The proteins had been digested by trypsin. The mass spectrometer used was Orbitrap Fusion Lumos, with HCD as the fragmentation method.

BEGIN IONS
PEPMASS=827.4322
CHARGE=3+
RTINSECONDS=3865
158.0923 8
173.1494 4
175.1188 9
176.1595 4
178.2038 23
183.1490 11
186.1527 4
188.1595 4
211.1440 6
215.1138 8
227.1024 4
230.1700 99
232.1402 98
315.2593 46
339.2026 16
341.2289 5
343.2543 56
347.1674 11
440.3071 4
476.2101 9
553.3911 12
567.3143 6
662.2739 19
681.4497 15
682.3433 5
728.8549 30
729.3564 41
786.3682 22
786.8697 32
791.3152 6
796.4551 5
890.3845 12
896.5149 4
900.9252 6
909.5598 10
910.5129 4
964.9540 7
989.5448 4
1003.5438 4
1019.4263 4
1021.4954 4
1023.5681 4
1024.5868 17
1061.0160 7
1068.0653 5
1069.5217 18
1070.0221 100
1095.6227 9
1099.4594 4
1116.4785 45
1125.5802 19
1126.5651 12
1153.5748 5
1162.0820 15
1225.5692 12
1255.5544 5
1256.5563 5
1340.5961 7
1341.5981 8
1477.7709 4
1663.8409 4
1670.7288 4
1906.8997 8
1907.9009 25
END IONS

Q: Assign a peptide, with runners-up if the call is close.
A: (tmt)-LPLQLDDAIRPEVEGEEDGR
ID confidence: firm
Runners-up: none in contention

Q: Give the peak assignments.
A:
  158.09 y1-NH3
  175.12 y1
  183.15 int. PL-CO
  211.14 int. PL
  215.11 y2-NH3
  227.10 int. PE
  230.17 cleaved tag
  232.14 y2
  315.26 a1
  339.20 int. PLQ
  341.23 int. AIR
  343.25 b1
  347.17 y3
  440.31 b2
  476.21 y4
  553.39 b3
  567.31 int. PLQLD
  662.27 y6
  681.45 b4
  682.34 int. PLQLDD
  728.85 y13²⁺
  729.36 y13²⁺ M+1
  786.37 y14²⁺
  786.87 y14²⁺ M+1
  791.32 y7
  890.38 y8
  909.56 b6
  1019.43 y9
  1024.59 b7
  1061.02 y19-NH3²⁺
  1069.52 y19²⁺
  1095.62 b8
  1099.46 y10-NH3
  1116.48 y10
  1255.55 y11-NH3
  1256.56 y11-NH3 M+1

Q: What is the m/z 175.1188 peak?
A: m/z 175.1188 = y1; the last residue (R), charge 1+.

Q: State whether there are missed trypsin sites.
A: Zero missed sites.

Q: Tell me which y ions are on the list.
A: y1, y2, y3, y4, y6, y7, y8, y9, y10, y13, y14 and y19.

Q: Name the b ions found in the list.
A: b1, b2, b3, b4, b6, b7 and b8.